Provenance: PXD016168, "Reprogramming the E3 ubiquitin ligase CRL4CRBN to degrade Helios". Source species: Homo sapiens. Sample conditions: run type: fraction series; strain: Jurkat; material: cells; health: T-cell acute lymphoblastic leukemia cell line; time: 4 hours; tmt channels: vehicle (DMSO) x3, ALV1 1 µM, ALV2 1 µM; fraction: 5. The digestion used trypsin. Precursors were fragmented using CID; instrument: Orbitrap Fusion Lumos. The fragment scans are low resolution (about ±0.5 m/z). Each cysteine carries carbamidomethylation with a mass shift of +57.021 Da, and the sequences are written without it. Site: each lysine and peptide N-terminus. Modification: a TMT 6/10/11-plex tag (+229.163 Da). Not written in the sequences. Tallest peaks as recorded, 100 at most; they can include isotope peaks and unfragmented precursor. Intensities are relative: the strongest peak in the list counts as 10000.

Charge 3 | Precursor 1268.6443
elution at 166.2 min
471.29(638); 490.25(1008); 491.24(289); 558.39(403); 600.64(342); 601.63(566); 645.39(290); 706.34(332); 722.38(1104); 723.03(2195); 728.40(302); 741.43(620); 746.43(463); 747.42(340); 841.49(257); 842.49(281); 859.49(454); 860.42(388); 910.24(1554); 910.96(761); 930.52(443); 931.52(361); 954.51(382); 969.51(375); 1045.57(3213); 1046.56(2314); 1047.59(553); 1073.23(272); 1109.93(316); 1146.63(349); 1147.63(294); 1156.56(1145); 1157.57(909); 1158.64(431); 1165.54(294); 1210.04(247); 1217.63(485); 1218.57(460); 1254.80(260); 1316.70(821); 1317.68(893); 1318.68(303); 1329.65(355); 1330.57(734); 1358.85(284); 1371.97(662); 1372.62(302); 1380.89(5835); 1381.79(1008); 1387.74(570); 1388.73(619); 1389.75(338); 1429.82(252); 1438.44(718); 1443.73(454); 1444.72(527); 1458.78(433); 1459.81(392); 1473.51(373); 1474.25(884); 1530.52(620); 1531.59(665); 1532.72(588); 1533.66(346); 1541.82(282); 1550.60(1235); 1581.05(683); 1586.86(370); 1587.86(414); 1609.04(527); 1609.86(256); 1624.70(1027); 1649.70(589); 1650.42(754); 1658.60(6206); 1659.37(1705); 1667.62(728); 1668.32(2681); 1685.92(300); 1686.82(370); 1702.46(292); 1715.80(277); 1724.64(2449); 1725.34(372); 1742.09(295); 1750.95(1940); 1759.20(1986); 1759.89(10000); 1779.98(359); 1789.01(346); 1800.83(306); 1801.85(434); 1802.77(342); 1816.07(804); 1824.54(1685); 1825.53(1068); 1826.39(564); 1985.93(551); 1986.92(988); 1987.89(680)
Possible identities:
  QISSTLADTAVAAQVNGEPYDLERPLETDSDLR (confident, 99%)
PTMs: only the fixed ones
Chemical formula: C159[13C]4H264N43[15N]O60
Calculated mass: 3802.9064 Da
Precursor error: +1.2 ppm
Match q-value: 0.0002
Source protein: Threonine--tRNA ligase, mitochondrial (TARS2, Q9BW92)
Position in protein: 86-118
Taxon: Homo sapiens
Order not shown by the fragments: Q1-I2, A7-T9, N16-E18, P19-D21, E23-E27, T28-D29, S30-D31, L32-R33
Interpreted peaks: 490.25 y4, 706.34 y6, 1330.57 y11, 1443.73 y12, 722.38 y12^2, 910.24 y15^2, 1329.65 y24^2, 471.29 b2, 558.39 b3, 645.39 b4, 746.43 b5, 859.49 b6, 1146.63 b9, 1217.63 b10, 1316.70 b11, 1387.74 b12, 1458.78 b13, 1586.86 b14, 1685.92 b15, 1985.93 b18, 1759.20 b31^2, 1800.83 y15-18, 1801.85 y15-17, 1986.92 y17-18, 728.40 b5-18, 841.49 b6-18, 842.49 b6-17, 1045.57 y9 or b8, 491.24 y4 isotope, 1147.63 b9 isotope, 1218.57 b10 isotope, 1388.73 b12 isotope, 1459.81 b13 isotope, 1587.86 b14 isotope, 1686.82 b15 isotope, 1802.77 y15-17 isotope, 1987.89 y17-18 isotope